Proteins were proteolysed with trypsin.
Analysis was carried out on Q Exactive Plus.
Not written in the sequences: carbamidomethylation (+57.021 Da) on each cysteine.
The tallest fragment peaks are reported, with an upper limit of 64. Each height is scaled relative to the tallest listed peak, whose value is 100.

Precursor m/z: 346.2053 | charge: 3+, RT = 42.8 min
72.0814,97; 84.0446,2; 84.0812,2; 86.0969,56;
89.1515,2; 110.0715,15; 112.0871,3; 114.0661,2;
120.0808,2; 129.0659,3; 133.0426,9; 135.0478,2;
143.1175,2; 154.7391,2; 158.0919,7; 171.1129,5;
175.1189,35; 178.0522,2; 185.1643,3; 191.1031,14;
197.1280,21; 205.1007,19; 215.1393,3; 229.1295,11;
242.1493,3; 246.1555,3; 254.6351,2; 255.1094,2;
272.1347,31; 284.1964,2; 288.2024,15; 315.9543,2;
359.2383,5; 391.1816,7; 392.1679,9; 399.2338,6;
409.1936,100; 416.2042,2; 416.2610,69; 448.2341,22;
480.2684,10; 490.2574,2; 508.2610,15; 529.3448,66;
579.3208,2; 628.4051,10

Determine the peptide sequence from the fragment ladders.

The precursor m/z of 346.2053 at charge 3+ translates to a neutral mass of 1035.594 Da.

Here is the y series, read from the C-terminus and starting from water plus a proton (19.018):
y1 175.1189: +156.1011 = R
y2 246.1555: +71.0366 = A
y3 359.2383: +113.0828 = L/I
y4 416.2610: +57.0227 = G
y5 529.3448: +113.0838 = L/I
What remains between the final y ion and the whole peptide (MH+)? 507.26 = a gap (residues unknown)

From a start of one proton (1.007), the b ions read from the N-terminal end:
b2 272.1347: +271.1274 = possibly D + R
b3 409.1936: +137.0589 = H
b4 508.2610: +99.0674 = V

Putting the steps together: <271.1274>HVLGLAR. This is not a full sequence. I and L are not distinguished.

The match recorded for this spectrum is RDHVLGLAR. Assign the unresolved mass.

RD weighs 271.128, for the gap of 271.1274.
Calculated mass 1035.594 Da; observed 1035.594 Da.

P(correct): 99%
Annotation: 175.1189 y1, 246.1555 y2, 359.2383 y3, 416.2610 y4, 529.3448 y5, 272.1347 b2, 409.1936 b3, 205.1007 b3++, 508.2610 b4, 254.6351 b4++, 158.0919 y1-NH3, 229.1295 y2-NH3, 399.2338 y4-NH3, 255.1094 b2-NH3, 391.1816 b3-H2O, 392.1679 b3-NH3, 480.2684 a4, 143.1175 int LG-CO, 171.1129 int LG, 242.1493 int GLA, 284.1964 int LGL, 72.0814 imm(V), 86.0969 imm(L/I), 110.0715 imm(H), 112.0871 imm(R-NH3)